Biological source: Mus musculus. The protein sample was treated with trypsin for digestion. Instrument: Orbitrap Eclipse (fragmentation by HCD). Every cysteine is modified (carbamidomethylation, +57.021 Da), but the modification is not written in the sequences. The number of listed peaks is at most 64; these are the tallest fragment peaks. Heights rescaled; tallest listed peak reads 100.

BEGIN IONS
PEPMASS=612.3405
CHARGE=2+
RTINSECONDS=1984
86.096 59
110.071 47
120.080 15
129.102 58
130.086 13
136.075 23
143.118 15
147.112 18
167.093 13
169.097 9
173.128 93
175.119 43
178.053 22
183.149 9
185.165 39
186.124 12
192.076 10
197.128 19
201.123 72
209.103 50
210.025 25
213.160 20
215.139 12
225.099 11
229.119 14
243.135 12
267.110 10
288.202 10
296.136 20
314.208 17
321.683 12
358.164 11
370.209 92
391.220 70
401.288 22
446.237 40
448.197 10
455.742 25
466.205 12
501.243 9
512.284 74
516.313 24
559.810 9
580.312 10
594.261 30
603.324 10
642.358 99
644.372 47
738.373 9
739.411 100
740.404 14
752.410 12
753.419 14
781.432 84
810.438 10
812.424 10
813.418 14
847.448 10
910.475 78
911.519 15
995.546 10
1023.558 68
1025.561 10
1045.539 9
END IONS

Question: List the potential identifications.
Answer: {"SIIEHQDLLR": 0.99}

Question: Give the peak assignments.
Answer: 175.119: y1 +R, 288.202: y2 +L, 401.288: y3 +L, 516.313: y4 +D, 644.372: y5 +Q, 781.432: y6 +H, 391.220: y6++, 910.475: y7 +E, 455.742: y7++, 1023.558: y8 +I, 512.284: y8++, 201.123: b2 +SI, 314.208: b3 +I, 580.312: b5 +EH, 173.128: a2, 215.139: internal IE-CO, 229.119: internal DL, 243.135: internal IE, 267.110: internal EH, 86.096: L/I immonium, 110.071: H immonium

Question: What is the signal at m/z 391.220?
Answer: The peak at m/z 391.220 comes from y6++, that is, the last 6 residues (HQDLLR), charge 2+.